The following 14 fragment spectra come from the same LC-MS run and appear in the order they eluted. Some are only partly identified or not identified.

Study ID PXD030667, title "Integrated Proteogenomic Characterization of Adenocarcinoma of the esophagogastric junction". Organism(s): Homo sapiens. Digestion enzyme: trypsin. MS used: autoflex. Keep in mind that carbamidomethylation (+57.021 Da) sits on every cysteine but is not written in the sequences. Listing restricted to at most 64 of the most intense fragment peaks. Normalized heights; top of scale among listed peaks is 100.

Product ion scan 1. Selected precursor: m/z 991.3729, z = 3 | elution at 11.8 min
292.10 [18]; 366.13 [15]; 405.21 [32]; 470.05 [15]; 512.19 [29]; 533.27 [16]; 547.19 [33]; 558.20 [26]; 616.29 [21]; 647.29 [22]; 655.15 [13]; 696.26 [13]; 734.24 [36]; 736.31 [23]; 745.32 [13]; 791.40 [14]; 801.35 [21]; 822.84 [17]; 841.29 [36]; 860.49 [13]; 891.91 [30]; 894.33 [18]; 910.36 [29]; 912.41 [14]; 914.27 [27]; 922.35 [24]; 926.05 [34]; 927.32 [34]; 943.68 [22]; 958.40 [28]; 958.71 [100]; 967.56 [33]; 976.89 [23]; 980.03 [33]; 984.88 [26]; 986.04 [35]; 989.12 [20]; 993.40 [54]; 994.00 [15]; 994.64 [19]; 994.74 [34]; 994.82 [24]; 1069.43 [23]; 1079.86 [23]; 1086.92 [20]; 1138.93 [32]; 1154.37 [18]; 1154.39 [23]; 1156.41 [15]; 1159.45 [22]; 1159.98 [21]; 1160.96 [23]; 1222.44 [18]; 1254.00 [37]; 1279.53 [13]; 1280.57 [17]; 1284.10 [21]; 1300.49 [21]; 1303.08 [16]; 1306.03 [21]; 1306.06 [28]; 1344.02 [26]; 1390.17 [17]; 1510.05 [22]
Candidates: not identified

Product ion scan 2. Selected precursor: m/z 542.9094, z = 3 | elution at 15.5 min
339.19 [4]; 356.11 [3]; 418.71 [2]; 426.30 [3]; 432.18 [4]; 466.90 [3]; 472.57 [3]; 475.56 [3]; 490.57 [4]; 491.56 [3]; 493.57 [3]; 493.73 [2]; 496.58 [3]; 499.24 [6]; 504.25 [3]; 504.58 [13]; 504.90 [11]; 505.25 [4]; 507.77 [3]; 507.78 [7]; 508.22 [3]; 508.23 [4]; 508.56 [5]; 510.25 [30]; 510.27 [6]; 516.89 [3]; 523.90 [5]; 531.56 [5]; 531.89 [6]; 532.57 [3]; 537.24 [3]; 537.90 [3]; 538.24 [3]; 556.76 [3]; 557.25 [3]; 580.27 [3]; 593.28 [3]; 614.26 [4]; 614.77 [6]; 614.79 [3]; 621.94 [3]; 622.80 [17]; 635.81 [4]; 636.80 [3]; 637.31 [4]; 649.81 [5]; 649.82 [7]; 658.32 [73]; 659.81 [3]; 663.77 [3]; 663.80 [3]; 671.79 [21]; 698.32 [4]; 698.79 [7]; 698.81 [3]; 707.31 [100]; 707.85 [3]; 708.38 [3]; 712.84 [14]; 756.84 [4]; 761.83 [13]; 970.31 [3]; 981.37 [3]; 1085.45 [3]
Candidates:
1. NVADDTRS[Phospho]EDLRR | 65%
2. NVADDT[Phospho]RSEDLRR | 20%
3. another sequence or form | 15%
Too few site-determining ions to place the modification firmly.
Source protein: Serine/arginine-rich splicing factor 10 (SRSF10, O75494)
What each peak is under the best match: y12+++ = 504.90, y8-H3PO4++ = 507.77, precursor-H3PO4+++ = 510.25, precursor-NH3+++ = 537.24, y8++ = 556.76, y10-H3PO4++ = 622.80, y11-H3PO4++ = 658.32, y10++ = 671.79, y11-NH3++ = 698.79, y11++ = 707.31, y12-H3PO4++ = 707.85, y12++ = 756.84, b10-H3PO4 = 1085.45

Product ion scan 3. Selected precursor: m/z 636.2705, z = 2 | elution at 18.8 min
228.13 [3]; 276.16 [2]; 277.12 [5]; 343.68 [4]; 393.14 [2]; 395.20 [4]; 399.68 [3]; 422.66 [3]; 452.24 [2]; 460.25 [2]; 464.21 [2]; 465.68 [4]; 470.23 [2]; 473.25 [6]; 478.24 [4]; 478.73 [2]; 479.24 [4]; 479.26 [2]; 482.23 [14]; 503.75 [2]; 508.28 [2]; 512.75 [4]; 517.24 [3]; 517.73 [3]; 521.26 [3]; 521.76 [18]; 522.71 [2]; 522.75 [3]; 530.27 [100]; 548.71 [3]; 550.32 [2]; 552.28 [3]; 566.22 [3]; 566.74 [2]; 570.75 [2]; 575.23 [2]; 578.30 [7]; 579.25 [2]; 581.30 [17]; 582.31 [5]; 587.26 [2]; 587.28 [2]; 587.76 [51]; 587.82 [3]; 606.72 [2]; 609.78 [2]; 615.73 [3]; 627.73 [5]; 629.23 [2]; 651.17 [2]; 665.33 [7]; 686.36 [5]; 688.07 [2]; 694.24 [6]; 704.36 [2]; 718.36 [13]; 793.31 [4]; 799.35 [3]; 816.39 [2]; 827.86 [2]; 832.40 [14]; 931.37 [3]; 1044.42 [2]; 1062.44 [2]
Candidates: unidentified

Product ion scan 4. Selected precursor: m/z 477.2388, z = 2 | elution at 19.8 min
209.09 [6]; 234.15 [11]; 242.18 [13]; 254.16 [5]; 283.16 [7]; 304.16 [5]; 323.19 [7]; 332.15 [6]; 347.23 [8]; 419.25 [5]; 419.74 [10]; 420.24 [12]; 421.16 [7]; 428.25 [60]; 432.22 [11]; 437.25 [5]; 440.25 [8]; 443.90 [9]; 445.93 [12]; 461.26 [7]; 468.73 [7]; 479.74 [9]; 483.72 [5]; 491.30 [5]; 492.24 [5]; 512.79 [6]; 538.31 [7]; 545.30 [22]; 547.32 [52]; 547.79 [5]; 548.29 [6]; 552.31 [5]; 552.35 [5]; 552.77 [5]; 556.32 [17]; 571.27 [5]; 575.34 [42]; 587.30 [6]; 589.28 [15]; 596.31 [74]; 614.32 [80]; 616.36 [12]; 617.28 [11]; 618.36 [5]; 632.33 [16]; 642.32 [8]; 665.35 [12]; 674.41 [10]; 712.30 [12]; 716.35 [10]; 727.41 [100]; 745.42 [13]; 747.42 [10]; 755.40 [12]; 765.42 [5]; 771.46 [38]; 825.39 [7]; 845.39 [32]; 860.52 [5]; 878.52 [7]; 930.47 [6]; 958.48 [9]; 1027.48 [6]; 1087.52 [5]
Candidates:
1. KLS[Phospho]LQER | 85%
2. another sequence or form | 15%
Molecular formula: C37H69N12O15P
Monoisotopic mass: 952.4743 Da
What each peak is: b2 = 242.18, y2 = 304.16, precursor-H3PO4++ = 428.25, y3 = 432.22, precursor-NH3++ = 468.73, y4 = 545.30, b5-H3PO4 = 552.35, y5-H3PO4 = 614.32, y5 = 712.30, y6-H3PO4 = 727.41, y6 = 825.39

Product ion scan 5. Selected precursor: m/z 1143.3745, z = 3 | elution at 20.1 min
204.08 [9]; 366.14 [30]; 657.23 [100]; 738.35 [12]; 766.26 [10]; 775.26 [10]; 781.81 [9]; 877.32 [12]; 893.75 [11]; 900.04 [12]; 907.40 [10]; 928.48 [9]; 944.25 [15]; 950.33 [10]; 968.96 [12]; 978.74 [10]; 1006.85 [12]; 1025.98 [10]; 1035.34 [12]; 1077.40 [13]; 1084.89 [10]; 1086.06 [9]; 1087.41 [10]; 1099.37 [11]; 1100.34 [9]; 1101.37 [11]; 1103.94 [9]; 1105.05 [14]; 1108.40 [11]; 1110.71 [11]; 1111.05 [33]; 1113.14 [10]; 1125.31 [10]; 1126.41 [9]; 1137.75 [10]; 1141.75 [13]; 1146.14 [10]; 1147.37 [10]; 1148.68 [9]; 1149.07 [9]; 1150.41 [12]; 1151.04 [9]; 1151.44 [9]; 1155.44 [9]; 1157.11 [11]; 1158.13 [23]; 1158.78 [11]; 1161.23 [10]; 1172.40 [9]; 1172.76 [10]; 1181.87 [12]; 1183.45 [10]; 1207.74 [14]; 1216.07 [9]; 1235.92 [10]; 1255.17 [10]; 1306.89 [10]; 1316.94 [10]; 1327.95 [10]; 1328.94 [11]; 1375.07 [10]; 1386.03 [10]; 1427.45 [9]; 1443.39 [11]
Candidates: no peptide assigned

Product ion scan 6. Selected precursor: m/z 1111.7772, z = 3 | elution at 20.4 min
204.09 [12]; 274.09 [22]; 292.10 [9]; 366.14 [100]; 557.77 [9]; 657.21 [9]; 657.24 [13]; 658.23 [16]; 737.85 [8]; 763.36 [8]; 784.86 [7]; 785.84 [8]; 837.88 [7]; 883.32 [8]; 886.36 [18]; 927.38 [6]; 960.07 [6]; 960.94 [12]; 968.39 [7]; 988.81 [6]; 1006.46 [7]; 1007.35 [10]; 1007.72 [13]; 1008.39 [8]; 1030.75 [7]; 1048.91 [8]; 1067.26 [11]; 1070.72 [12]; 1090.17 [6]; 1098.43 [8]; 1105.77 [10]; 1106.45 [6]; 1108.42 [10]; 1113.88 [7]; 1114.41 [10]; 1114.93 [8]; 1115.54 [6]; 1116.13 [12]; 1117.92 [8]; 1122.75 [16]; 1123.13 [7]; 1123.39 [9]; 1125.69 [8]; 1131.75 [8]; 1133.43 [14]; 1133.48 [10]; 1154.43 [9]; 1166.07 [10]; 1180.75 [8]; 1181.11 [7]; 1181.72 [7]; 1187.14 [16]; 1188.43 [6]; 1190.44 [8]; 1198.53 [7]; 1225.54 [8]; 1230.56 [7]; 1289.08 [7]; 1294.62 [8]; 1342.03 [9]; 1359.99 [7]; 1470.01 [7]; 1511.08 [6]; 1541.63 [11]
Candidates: no confident match

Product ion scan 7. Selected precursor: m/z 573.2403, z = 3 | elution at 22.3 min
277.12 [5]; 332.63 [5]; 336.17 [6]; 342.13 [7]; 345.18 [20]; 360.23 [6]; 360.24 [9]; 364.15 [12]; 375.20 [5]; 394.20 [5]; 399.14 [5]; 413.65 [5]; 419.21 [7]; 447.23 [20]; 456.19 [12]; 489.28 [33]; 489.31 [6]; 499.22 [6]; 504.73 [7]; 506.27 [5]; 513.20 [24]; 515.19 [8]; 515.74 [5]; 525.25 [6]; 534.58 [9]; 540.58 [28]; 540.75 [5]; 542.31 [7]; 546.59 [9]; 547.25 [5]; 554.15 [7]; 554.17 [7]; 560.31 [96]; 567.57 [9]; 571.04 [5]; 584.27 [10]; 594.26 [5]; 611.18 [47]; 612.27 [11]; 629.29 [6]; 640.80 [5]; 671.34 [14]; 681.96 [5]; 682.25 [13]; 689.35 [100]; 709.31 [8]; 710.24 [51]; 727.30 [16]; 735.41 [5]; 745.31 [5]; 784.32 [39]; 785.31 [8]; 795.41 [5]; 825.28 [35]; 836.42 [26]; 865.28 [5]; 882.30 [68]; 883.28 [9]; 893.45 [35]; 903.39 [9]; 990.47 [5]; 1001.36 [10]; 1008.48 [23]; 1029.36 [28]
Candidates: unidentified

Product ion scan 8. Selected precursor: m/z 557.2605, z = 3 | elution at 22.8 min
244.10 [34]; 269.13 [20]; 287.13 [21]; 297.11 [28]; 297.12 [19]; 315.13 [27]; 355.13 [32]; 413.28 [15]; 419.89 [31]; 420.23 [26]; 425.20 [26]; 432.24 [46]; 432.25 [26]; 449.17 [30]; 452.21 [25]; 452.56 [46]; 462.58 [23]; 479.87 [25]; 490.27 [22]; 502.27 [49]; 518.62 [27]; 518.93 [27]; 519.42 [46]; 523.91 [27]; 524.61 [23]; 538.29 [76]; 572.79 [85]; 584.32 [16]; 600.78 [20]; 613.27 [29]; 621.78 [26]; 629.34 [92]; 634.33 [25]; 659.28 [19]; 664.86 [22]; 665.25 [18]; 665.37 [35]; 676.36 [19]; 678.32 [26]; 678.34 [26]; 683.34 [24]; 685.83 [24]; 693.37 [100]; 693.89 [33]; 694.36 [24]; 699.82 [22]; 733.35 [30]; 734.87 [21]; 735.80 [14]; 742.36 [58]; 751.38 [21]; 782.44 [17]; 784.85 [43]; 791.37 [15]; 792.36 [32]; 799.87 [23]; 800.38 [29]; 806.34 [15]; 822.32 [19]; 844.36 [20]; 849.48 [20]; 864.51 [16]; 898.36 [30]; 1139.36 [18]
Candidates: unidentified

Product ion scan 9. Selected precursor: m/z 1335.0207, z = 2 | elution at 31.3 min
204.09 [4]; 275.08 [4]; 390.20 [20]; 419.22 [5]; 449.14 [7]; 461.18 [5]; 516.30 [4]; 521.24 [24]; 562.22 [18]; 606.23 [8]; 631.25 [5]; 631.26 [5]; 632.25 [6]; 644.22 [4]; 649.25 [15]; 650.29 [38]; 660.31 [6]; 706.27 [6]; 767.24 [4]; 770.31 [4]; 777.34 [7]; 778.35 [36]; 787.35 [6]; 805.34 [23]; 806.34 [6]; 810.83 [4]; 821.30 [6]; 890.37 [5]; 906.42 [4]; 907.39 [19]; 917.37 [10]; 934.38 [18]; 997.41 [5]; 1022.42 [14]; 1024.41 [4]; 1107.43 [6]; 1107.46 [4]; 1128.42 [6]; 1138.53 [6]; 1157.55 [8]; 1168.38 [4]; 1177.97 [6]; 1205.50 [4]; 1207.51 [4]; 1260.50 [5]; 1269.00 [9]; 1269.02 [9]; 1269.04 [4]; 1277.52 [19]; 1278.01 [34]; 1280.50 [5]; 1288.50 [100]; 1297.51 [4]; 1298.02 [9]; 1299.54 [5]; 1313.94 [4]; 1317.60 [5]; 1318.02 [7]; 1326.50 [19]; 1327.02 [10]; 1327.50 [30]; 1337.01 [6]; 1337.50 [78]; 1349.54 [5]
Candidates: no confident match

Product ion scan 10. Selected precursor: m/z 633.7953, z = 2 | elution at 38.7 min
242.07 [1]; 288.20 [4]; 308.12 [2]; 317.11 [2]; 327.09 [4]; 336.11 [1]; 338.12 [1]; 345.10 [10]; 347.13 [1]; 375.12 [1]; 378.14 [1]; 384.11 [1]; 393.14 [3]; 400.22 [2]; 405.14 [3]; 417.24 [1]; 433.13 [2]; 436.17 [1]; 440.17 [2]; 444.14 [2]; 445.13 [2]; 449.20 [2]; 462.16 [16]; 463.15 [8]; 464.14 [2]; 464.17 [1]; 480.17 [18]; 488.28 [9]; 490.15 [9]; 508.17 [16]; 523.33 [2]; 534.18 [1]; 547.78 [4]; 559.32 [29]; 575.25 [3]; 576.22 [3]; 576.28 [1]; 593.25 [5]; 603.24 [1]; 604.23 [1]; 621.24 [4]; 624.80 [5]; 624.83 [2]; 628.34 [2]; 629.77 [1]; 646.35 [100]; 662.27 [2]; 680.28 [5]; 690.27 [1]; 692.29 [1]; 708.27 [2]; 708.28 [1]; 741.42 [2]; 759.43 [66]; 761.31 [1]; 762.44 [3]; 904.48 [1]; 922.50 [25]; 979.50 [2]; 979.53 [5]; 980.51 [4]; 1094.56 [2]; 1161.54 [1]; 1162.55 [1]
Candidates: not identified

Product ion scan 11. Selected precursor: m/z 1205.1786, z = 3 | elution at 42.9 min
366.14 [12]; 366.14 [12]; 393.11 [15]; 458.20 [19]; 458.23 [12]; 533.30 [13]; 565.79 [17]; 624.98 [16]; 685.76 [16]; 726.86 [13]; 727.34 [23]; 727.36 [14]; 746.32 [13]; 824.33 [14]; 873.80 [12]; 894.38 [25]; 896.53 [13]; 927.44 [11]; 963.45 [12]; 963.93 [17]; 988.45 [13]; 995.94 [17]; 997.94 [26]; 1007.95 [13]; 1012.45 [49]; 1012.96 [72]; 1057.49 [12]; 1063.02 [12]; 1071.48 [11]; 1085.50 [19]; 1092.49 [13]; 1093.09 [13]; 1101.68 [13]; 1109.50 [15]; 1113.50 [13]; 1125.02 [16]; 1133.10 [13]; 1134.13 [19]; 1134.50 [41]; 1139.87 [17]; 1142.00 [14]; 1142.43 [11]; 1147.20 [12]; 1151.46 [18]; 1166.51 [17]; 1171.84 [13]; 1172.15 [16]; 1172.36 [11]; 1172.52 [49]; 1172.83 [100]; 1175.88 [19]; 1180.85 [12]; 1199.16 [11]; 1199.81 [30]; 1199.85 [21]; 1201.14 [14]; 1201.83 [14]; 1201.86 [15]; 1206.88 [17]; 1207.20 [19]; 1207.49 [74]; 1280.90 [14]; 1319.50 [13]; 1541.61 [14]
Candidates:
1. TPQMHGTEMANS[Phospho]PQPPPLS[Phospho]PHPCDVVDEGVTK | 20%
2. T[Phospho]PQMHGTEMANSPQPPPLS[Phospho]PHPCDVVDEGVTK | 20%
3. another sequence or form | 60%
Too few site-determining ions to place the modification firmly.
What each peak is under the best match: b4 = 458.20, y5 = 533.30, y17++ = 963.93, b18++ = 997.94, y18++ = 1012.45, y18++ M+1 = 1012.96, y20++ = 1125.02, precursor-H3PO4+++ = 1172.52, precursor-H2O+++ = 1199.16

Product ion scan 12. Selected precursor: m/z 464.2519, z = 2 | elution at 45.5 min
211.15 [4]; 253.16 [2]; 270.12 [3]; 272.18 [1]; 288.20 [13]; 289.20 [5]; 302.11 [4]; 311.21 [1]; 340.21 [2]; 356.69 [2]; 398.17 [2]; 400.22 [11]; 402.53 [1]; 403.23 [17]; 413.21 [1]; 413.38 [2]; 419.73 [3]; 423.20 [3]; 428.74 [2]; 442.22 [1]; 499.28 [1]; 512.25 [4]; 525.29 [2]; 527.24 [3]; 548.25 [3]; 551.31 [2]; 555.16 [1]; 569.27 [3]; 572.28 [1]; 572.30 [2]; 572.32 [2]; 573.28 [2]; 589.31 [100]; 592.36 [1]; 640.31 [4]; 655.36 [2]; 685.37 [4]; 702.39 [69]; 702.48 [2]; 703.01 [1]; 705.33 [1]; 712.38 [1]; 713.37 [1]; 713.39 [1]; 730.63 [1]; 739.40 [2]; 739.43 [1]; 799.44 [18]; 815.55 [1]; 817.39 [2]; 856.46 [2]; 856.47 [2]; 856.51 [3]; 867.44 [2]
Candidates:
1. AGPIWDLR | 95%
Molecular formula: C43H66N12O11
Monoisotopic mass: 926.4974 Da
What each peak is: y2 = 288.20, WD internal = 302.11, y6++ = 400.22, y3 = 403.23, y7-H2O++ = 419.73, y7++ = 428.74, b5 = 525.29, y4-NH3 = 572.28, y4 = 589.31, b6 = 640.31, y5-NH3 = 685.37, y5 = 702.39, y6 = 799.44, y7 = 856.47

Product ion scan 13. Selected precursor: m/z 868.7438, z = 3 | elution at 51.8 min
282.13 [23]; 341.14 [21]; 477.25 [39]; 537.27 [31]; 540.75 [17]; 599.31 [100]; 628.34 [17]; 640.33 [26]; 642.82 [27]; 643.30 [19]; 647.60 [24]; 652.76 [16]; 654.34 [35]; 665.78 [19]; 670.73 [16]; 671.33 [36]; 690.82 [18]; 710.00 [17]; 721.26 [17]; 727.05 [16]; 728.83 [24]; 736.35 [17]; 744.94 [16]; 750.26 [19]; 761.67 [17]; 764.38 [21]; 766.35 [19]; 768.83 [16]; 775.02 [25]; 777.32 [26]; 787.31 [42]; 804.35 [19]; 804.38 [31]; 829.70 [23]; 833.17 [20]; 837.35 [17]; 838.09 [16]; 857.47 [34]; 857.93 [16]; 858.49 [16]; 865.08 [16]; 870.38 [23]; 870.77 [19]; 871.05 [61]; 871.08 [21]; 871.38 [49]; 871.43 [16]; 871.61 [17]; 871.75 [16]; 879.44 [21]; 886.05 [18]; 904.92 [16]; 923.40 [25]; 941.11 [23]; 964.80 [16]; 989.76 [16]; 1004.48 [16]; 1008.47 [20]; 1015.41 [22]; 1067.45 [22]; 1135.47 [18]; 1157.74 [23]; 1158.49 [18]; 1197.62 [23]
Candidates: no confident match

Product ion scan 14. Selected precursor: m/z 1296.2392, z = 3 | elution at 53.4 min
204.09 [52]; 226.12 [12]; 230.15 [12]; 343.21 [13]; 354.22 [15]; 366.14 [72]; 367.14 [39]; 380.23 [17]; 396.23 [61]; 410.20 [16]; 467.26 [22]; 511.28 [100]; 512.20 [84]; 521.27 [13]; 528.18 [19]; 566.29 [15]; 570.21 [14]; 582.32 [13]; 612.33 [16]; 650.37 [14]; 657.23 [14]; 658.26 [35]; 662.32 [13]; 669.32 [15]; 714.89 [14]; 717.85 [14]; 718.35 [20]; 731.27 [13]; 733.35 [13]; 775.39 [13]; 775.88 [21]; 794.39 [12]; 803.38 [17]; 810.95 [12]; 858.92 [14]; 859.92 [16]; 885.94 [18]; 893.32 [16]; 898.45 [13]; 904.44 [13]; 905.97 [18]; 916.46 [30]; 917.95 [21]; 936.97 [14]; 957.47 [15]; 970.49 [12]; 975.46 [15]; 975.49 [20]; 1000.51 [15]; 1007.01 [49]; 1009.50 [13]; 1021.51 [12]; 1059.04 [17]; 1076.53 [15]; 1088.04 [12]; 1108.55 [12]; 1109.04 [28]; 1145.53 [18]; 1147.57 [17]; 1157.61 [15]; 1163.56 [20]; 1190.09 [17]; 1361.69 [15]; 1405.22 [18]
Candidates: unidentified